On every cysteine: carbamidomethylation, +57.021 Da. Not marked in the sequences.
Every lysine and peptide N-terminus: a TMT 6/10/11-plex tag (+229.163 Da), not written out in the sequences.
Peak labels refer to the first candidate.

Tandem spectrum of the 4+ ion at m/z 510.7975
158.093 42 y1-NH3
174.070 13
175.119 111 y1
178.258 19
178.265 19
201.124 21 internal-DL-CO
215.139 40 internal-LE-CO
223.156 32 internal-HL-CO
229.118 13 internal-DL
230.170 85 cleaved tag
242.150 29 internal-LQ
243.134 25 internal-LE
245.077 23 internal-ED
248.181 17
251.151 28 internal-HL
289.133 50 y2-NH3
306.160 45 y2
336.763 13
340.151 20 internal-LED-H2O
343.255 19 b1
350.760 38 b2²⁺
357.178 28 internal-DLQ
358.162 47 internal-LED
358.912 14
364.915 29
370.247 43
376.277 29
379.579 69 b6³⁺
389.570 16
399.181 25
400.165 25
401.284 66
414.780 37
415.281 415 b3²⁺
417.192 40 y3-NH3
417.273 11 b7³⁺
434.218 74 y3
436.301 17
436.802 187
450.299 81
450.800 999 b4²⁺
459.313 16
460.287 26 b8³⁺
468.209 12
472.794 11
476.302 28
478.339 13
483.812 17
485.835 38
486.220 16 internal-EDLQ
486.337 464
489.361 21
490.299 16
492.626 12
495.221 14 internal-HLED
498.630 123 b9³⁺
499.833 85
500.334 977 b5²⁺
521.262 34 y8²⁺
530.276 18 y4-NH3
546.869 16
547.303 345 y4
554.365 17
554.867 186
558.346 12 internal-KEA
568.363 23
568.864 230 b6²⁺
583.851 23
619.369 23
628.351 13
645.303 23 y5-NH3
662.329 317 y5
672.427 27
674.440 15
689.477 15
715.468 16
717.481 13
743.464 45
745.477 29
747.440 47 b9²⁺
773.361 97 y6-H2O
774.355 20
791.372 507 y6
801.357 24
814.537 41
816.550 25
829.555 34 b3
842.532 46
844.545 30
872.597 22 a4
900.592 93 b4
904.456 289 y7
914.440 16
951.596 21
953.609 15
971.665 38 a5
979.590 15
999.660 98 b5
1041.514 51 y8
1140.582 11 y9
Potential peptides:
1. LKEAVHLEDLQMR, very strong
Modifications: only the fixed ones
Monoisotopic mass: 2039.1603 Da
Precursor error: +0.3 ppm
Matched intensity: 73%
Backbone bonds with an ion: 12 of 12
Stretches of unproven order: none

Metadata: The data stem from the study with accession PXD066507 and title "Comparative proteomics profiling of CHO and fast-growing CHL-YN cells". Species: Cricetulus griseus. Sample conditions: tmt channels: CHO-K1-IgG cells, CHL-YN-IgG cells, lung tissue (triplicates); fraction: 12. Protease used: trypsin. Fragmentation by HCD; spectra measured on Orbitrap Fusion Lumos.